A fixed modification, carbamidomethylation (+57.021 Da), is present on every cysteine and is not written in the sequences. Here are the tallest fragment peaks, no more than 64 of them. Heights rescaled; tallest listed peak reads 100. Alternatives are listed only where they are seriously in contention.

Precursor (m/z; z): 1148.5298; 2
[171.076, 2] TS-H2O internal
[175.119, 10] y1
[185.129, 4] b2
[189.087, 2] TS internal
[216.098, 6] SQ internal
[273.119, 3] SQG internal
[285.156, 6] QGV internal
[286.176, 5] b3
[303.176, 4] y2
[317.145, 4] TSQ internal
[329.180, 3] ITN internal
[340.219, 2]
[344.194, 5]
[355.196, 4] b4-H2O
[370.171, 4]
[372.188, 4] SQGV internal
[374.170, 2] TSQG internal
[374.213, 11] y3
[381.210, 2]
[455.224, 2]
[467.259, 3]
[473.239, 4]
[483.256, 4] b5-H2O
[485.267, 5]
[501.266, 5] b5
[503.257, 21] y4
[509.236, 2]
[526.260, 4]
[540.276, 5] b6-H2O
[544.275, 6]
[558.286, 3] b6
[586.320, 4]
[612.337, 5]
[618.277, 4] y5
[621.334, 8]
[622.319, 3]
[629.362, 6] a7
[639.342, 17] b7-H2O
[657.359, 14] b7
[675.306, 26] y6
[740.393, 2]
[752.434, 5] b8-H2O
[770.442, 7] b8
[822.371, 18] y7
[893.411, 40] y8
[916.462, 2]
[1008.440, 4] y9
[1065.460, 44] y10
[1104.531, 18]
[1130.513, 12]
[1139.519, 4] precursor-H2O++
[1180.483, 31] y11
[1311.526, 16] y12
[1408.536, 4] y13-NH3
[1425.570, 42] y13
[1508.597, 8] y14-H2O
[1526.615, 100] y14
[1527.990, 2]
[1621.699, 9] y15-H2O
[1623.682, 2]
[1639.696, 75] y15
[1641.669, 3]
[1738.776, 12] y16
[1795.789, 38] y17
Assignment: IATSQGVITNMDGDAFGDEAQR
Confidence in the match: near certain, 99%
Chemical formula: C94H150N28O37S | Theoretical neutral mass: 2295.0437 Da | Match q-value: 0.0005 | Protein: Staphylococcal nuclease domain-containing protein 1 (NEMVEDRAFT_v1g183195, A7RXU0) | Protein positions: 555-576 | Protein's organism: Nematostella vectensis | Measured neutral mass: 2295.045 Da | Order not shown by the fragments: I1-A2, S4-Q5

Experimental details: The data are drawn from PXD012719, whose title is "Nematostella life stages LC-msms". The sample was prepared from Nematostella vectensis. For digestion, trypsin was used. Instrument of acquisition: Q Exactive. The peak lists were processed by MaxQuant, which moves fragments of known charge to their 1+ m/z.